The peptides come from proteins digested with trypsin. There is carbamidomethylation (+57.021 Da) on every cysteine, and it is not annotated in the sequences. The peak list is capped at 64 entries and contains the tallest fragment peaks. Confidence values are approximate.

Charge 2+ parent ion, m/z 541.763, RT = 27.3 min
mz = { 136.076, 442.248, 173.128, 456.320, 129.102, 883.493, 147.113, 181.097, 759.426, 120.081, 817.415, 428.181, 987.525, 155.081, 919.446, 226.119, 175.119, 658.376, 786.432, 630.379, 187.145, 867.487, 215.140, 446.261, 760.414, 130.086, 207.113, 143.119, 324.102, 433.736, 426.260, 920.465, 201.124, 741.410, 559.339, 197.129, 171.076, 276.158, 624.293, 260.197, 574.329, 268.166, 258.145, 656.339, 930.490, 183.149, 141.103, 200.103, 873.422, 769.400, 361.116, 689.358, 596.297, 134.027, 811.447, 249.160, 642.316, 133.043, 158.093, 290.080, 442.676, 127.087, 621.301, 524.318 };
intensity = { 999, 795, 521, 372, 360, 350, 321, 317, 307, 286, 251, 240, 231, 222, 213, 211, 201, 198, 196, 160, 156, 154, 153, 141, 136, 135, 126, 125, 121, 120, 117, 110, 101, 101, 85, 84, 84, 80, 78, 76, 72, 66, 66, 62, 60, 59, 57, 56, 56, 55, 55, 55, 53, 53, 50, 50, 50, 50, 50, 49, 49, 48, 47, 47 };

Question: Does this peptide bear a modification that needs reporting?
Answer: Nope.

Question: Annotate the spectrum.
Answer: 129.10 y1-H2O+, 130.09 y1-NH3+, 133.04 Imm-C(cam), 136.08 Imm-Y, 147.11 y1+, 258.15 y2-H2O+, 276.16 y2+, 324.10 b2+, 361.12 internal CEA, 446.26 y4+, 559.34 y5+, 630.38 y6+, 741.41 y7-H2O+, 759.43 y7+, 919.45 y8+

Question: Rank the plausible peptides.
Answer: YCEALGLEK (confident)

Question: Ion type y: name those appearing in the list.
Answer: y1, y2, y4, y5, y6, y7 and y8.

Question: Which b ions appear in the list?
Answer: b2.

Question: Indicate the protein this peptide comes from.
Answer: Thrombospondin type-1 domain-containing protein 7A (THSD7A, Q9UPZ6), residues 1263 to 1271.

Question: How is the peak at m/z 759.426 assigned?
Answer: The peak at m/z 759.426 belongs to y7+, i.e. the last 7 residues (EALGLEK), charge 1+.